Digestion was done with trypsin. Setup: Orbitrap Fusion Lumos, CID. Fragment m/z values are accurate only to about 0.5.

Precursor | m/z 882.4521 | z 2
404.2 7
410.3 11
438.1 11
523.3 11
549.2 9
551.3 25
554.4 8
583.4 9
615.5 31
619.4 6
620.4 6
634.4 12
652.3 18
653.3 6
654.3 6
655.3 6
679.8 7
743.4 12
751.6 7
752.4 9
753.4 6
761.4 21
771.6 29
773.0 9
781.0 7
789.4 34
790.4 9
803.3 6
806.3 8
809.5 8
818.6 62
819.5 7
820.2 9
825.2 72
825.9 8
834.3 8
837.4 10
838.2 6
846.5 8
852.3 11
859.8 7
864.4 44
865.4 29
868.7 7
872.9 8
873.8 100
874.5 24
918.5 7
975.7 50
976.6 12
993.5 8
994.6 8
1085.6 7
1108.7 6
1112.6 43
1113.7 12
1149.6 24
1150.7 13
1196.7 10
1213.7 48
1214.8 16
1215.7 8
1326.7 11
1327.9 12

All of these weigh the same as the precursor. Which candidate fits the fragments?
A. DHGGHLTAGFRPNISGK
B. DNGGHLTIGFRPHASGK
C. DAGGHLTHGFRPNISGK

Candidate C, DAGGHLTHGFRPNISGK.

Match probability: 99%
Marked peaks:
y4 404.2
y6 615.5
y7 771.6
y8 918.5
y9 975.7
y10 1112.6
y11 1213.7
y12 1326.7
y16++ 825.2
b5 438.1
b6 551.3
b7 652.3
b8 789.4
b9 846.5
b10 993.5
b11 1149.6
y11-NH3 1196.7
b7-H2O 634.4
a5 410.3
a6 523.3
precursor-H2O++ 873.8
b7 isotope 653.3
b8 isotope 790.4
y9 isotope 976.6
y10 isotope 1113.7
b11 isotope 1150.7
y11 isotope 1214.8